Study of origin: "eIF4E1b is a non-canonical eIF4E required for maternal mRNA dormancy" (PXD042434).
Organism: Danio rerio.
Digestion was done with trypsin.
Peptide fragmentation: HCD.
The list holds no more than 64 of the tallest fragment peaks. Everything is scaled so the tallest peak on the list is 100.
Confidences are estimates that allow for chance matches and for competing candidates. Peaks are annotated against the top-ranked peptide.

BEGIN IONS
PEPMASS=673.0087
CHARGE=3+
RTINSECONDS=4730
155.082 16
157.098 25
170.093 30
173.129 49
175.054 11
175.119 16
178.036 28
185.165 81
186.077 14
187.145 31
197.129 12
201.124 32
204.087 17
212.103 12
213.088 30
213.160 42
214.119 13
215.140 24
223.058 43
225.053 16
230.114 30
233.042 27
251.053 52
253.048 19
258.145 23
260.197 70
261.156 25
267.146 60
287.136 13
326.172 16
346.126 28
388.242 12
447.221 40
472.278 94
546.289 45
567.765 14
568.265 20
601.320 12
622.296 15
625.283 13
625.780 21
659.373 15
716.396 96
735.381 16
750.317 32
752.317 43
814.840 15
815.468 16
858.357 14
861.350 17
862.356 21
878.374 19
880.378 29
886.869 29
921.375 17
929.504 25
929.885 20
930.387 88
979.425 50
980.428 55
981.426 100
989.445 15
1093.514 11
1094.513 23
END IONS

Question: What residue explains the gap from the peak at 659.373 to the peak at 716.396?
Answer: Peak-to-peak difference 57.023; matches glycine (G), residue mass 57.021.

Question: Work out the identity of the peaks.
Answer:
y3: 261.156
y5: 447.221
y6: 546.289
y7: 659.373
y8: 716.396
y9: 815.468
y10: 929.504
b2: 201.124
b3: 258.145
b10: 989.445
a2: 173.129

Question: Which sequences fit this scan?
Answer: SLGLSESGEEVNVGIVGEGGK
Estimated confidence: very strong
Runners-up: none

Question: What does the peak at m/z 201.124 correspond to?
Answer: What appears at m/z 201.124 is b2, namely the first 2 residues (SL), charge 1+.

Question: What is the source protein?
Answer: Protein disulfide-isomerase A4 (pdia4, Q1ECX9), residues 461 to 481.

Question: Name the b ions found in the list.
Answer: b2, b3 and b10.